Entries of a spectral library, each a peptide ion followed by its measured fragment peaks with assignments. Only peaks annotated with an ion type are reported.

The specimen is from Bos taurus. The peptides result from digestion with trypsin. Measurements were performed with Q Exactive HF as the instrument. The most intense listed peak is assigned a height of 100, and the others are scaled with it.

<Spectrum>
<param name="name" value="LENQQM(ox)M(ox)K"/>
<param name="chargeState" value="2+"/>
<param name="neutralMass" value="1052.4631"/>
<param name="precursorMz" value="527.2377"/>
<mass_to_charge>876.389 811.341 747.345 680.284 569.240 505.246 441.189 377.186 340.149 294.148 243.134 243.110 215.139 147.113 130.087 129.102 102.055 101.071 87.056 86.097 84.081 84.045</mass_to_charge>
<rel_int>6 20 19 6 11 8 8 8 6 7 34 7 65 20 9 39 16 5 9 100 11 11</rel_int>
<label>"y7-CH4SO" "y6" "y6-CH4SO" "y5-NH3" "y4" "y4-CH4SO" "y3" "y3-CH4SO" "b3-NH3" "y2" "b2" "int. NQ" "a2" "y1" "y1-NH3" "y1-H2O" "immonium E" "immonium Q" "immonium N" "immonium L/I" "immonium K-NH3" "immonium E-H2O"</label>
</Spectrum>
Assignment confidence: 0.99

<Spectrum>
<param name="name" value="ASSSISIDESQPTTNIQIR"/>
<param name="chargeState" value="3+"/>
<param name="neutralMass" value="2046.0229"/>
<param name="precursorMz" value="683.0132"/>
<mass_to_charge>942.535 925.509 924.529 845.480 744.433 643.384 628.330 529.342 471.771 446.225 445.188 428.212 418.225 416.260 315.128 228.097 175.119 159.076</mass_to_charge>
<rel_int>100 10 20 14 22 9 5 6 22 5 7 9 8 9 11 8 13 10</rel_int>
<label>"y8" "y8-NH3" "y8-H2O" "y7" "y6" "y5" "b7-H2O" "y4" "y8²⁺" "b5" "int. SIDE" "b5-H2O" "a5" "y3" "b4-H2O" "b3-H2O" "y1" "b2"</label>
</Spectrum>
Assignment confidence: 0.99

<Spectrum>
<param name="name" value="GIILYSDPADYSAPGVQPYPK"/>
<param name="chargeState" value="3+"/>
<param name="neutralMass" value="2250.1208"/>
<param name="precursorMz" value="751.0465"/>
<mass_to_charge>1321.636 1206.606 1045.523 1043.556 956.519 885.480 642.322 615.318 534.216 504.281 447.188 443.244 419.195 399.151 397.281 382.209 284.196 284.124 254.150 244.165 226.155 171.113</mass_to_charge>
<rel_int>5 5 7 16 10 100 9 10 6 33 11 45 5 6 13 14 49 31 5 31 7 16</rel_int>
<label>"y12" "y11" "b10" "y10" "y9" "y8" "int. PGVQPY" "y5-NH3" "int. PADYS" "y4" "int. PADY" "y8²⁺" "int. YSAP" "int. DPAD" "b4" "int. PGVQ" "b3" "int. DPA" "int. PGV" "y2" "y2-H2O" "b2"</label>
</Spectrum>
Assignment confidence: 0.99

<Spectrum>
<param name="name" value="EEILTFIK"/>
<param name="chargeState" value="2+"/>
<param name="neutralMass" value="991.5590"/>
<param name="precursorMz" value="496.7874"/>
<mass_to_charge>734.492 621.402 508.310 407.268 354.167 261.158 260.197 259.093 249.124 242.186 241.083 233.163 231.098 215.139 147.113 130.087 129.103 120.081 102.055 101.108 86.097 84.081 84.045</mass_to_charge>
<rel_int>3 10 12 6 3 4 20 3 3 3 7 4 4 4 32 12 26 36 19 3 100 32 13</rel_int>
<label>"y6" "y5" "y4" "y3" "b3-H2O" "int. FI" "y2" "b2" "int. TF" "y2-H2O" "b2-H2O" "int. FI-CO" "a2" "int. LT" "y1" "y1-NH3" "y1-H2O" "immonium F" "a1" "immonium K" "immonium L/I" "immonium K-NH3" "immonium E-H2O"</label>
</Spectrum>
Assignment confidence: 0.99

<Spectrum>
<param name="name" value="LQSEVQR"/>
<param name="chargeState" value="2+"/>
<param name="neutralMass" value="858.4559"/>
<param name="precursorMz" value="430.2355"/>
<mass_to_charge>746.377 729.353 728.372 618.319 600.311 531.287 402.245 385.220 373.689 364.688 303.177 286.152 242.149 228.134 225.123 217.082 214.155 199.071 175.119 158.092 102.055 101.071 86.097 84.045 72.081</mass_to_charge>
<rel_int>5 7 1 60 2 6 9 2 1 13 6 3 19 1 12 2 2 2 9 1 1 3 100 2 4</rel_int>
<label>"y6" "y6-NH3" "y6-H2O" "y5" "y5-H2O" "y4" "y3" "y3-NH3" "y6²⁺" "y6-H2O²⁺" "y2" "y2-NH3" "b2" "int. VQ" "b2-NH3" "int. SE" "a2" "int. SE-H2O" "y1" "y1-NH3" "immonium E" "immonium Q" "immonium L/I" "immonium E-H2O" "immonium V"</label>
</Spectrum>
Assignment confidence: 0.99